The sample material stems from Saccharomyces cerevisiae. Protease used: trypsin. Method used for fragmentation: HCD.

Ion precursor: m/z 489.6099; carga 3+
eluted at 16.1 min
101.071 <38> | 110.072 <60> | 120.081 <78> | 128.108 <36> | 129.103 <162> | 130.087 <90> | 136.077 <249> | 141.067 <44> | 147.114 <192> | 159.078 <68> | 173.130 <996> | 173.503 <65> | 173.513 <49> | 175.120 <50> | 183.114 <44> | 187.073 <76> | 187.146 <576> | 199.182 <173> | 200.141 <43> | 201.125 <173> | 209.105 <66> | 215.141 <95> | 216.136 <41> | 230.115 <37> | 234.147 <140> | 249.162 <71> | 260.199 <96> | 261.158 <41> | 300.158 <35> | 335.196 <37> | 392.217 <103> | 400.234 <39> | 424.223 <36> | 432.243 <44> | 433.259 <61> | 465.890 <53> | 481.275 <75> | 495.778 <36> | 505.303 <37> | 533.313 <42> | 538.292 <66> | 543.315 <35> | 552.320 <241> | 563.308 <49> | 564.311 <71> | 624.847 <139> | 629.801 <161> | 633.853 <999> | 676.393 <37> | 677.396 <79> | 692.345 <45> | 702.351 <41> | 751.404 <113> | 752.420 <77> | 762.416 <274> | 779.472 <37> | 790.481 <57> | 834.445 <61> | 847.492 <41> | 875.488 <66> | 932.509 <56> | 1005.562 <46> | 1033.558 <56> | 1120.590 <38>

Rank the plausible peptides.
SLYIRPTMIGTSK
Estimated confidence: 99%
Next best: none in contention

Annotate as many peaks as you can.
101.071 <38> [unassigned] | 110.072 <60> [unassigned] | 120.081 <78> [unassigned] | 128.108 <36> [unassigned] | 129.103 <162> [y1-H2O] | 130.087 <90> [y1-NH3] | 136.077 <249> [imm. Y] | 141.067 <44> [internal GT-H2O] | 147.114 <192> [y1] | 159.078 <68> [internal GT] | 173.130 <996> [a2] | 173.503 <65> [unassigned] | 173.513 <49> [unassigned] | 175.120 <50> [unassigned] | 183.114 <44> [b2-H2O] | 187.073 <76> [unassigned] | 187.146 <576> [unassigned] | 199.182 <173> [unassigned] | 200.141 <43> [unassigned] | 201.125 <173> [b2] | 209.105 <66> [unassigned] | 215.141 <95> [unassigned] | 216.136 <41> [y2-H2O] | 230.115 <37> [unassigned] | 234.147 <140> [y2] | 249.162 <71> [unassigned] | 260.199 <96> [unassigned] | 261.158 <41> [unassigned] | 300.158 <35> [unassigned] | 335.196 <37> [y3] | 392.217 <103> [y4] | 400.234 <39> [unassigned] | 424.223 <36> [unassigned] | 432.243 <44> [unassigned] | 433.259 <61> [internal YIR] | 465.890 <53> [unassigned] | 481.275 <75> [unassigned] | 495.778 <36> [y9++] | 505.303 <37> [y5] | 533.313 <42> [unassigned] | 538.292 <66> [unassigned] | 543.315 <35> [y10-H2O++] | 552.320 <241> [y10++] | 563.308 <49> [unassigned] | 564.311 <71> [unassigned] | 624.847 <139> [y11-H2O++] | 629.801 <161> [unassigned] | 633.853 <999> [y11++] | 676.393 <37> [unassigned] | 677.396 <79> [unassigned] | 692.345 <45> [unassigned] | 702.351 <41> [unassigned] | 751.404 <113> [unassigned] | 752.420 <77> [unassigned] | 762.416 <274> [unassigned] | 779.472 <37> [unassigned] | 790.481 <57> [unassigned] | 834.445 <61> [y8] | 847.492 <41> [unassigned] | 875.488 <66> [unassigned] | 932.509 <56> [unassigned] | 1005.562 <46> [unassigned] | 1033.558 <56> [unassigned] | 1120.590 <38> [unassigned]

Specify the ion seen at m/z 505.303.
At m/z 505.303 the ion is y5, which denotes the last 5 residues (IGTSK), charge 1+.

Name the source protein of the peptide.
Branched-chain-amino-acid aminotransferase, mitochondrial (BAT1, P38891), residues 157 to 169.

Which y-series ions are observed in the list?
y1, y2, y3, y4, y5, y8, y9, y10 and y11.